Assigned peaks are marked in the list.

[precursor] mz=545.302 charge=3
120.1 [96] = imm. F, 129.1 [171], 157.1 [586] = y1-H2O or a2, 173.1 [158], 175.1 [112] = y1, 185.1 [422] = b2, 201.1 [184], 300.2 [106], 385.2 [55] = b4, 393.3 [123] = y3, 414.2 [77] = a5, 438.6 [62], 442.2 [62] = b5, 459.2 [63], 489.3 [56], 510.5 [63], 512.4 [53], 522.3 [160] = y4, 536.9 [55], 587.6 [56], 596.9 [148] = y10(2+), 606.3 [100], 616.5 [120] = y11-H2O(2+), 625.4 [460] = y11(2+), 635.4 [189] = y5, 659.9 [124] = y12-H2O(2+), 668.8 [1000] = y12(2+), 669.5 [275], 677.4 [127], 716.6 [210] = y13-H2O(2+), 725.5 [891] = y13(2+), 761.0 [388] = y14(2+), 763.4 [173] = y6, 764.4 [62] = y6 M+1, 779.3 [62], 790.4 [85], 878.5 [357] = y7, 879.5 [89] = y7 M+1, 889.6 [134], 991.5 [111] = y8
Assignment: LALSGSNIDKLEAFR [confident, 99%]
Monoisotopic mass: 1632.8835 Da
Matched intensity: 77%
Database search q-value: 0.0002

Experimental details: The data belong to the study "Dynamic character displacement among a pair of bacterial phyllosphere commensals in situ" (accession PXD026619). Species in the dataset: Rhizobium sp. Leaf68 and Sphingomonas sp. Leaf257. The digesting enzyme was trypsin. Instrument = Orbitrap Fusion; fragmentation = HCD. The fragment scans are low resolution (about ±0.5 m/z).